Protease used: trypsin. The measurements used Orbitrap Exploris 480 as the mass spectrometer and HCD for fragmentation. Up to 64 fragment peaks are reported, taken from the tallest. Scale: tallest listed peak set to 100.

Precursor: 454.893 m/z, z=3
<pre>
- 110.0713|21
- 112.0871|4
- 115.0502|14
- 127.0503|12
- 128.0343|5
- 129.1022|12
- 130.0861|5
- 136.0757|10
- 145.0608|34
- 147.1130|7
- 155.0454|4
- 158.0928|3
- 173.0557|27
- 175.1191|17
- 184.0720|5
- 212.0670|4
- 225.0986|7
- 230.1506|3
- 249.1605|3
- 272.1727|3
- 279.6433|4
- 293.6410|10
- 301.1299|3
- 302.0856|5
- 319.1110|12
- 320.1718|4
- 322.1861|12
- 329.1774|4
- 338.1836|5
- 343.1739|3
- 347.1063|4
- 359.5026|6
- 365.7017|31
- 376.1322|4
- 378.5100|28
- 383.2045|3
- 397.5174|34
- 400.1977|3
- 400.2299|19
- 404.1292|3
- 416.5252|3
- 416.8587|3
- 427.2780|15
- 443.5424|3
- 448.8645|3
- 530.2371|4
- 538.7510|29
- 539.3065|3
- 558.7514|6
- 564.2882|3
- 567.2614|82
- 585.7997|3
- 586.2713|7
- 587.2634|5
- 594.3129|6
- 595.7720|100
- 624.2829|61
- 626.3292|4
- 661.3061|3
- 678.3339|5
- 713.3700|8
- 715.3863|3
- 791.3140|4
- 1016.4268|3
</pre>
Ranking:
1. HRYEVNNQFR (fairly high, 90%)
Calculated mass: 1361.6589 Da
Backbone bonds with an ion: 5 of 9
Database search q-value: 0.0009
Precursor neutral mass: 1361.657 Da
Order not fixed by the main ion series: H1-E4, N7-Q8
Explained peaks: immonium H (110.0713), immonium R-NH3 (112.0871), immonium Y (136.0757), y1-NH3 (158.0928), y1 (175.1191), b4++ (293.6410), y2 (322.1861), b5++ (343.1739), b6++ (400.1977), y4 (564.2882), b4 (586.2713), y5-NH3 (661.3061), y5 (678.3339)